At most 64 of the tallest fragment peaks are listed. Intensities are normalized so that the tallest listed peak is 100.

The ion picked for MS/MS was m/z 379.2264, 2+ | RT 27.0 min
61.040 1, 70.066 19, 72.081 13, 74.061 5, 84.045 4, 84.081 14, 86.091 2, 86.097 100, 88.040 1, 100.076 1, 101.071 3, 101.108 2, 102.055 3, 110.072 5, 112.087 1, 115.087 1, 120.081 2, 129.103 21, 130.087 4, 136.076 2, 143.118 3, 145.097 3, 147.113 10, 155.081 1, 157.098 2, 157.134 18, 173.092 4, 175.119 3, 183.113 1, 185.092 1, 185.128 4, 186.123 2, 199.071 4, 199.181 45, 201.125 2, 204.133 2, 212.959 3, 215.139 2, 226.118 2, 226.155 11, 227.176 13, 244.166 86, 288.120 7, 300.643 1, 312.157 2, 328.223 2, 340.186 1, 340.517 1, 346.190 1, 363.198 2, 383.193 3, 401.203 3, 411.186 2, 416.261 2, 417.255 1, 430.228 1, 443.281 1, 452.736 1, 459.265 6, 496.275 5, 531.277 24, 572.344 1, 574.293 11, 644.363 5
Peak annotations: 147.113: y1 +K, 244.166: y2 +P, 430.228: y4 +AD, 531.277: y5 +T, 644.363: y6 +L, 227.176: b2 +LL, 328.223: b3 +T, 129.103: y1-H2O, 130.087: y1-NH3, 226.155: y2-H2O, 496.275: b5-H2O, 199.181: a2, 145.097: int. TA-CO, 155.081: int. TA-H2O, 173.092: int. TA, 215.139: int. LT, 288.120: int. TAD, 401.203: int. LTAD, 70.066: imm P, 74.061: imm T, 84.081: imm K-NH3, 86.097: imm L/I, 88.040: imm D, 101.108: imm K
Putative IDs:
1. LLTADPK (very likely, 90%)
2. IITADPK (long shot, 5%)
Leucine and isoleucine cannot be told apart here.
Modifications: none | Mass error: +0.1 ppm | Matched intensity: 76% | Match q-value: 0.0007 | Order not fixed by the main ion series: A4-D5

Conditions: Taxon: Bos taurus. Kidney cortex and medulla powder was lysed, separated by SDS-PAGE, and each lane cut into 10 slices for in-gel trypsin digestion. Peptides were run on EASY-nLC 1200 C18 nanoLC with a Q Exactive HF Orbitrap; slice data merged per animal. Conditions of this sample: strain: German Holstein; material: kidney cortex and medulla; medium: total mixed ration, 15% crude protein. Digestion protease: trypsin. Which instrument? Q Exactive HF.